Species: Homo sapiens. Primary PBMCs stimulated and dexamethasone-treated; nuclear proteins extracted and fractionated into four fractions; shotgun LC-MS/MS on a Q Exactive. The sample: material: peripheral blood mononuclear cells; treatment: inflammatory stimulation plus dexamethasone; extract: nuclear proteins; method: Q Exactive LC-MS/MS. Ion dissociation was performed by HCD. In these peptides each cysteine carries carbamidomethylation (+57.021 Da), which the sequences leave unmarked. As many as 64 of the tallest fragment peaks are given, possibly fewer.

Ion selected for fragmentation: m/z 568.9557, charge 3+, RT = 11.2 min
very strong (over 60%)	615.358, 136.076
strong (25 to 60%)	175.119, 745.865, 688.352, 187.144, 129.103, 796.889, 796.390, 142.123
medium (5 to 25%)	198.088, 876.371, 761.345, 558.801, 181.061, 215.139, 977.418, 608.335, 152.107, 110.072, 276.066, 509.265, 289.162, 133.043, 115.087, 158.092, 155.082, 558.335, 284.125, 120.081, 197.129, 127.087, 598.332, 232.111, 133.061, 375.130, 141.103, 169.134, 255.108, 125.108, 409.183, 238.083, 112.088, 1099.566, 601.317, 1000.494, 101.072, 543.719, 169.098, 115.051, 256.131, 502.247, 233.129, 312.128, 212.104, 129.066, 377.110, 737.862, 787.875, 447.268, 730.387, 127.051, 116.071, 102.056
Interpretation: LTDCVVMRDPNTKR [confident, 99%]
Mods: only the fixed ones | Theoretical neutral mass: 1703.8447 Da | Precursor mass error: +0.3 ppm | Intensity explained: 50% | Bonds covered: 9 of 13
Annotated peaks: 112.09 = imm. R-NH3, 133.04 = imm. C(cam), 158.09 = y(1)-NH3, 175.12 = y(1), 187.14 = a(2), 197.13 = b(2)-H2O, 212.10 = int(PN), 215.14 = b(2), 276.07 = int(DC), 502.25 = int(VMRD), 509.27 = y(8)^2, 558.80 = y(9)^2, 598.33 = y(5)-NH3, 608.34 = y(10)^2, 615.36 = y(5), 688.35 = y(11)^2, 730.39 = y(6), 745.87 = y(12)^2, 787.88 = y(13)-NH3^2, 796.39 = y(13)^2, 796.89 = y(13)^2+i, 1000.49 = y(8)-NH3, 1099.57 = y(9)-NH3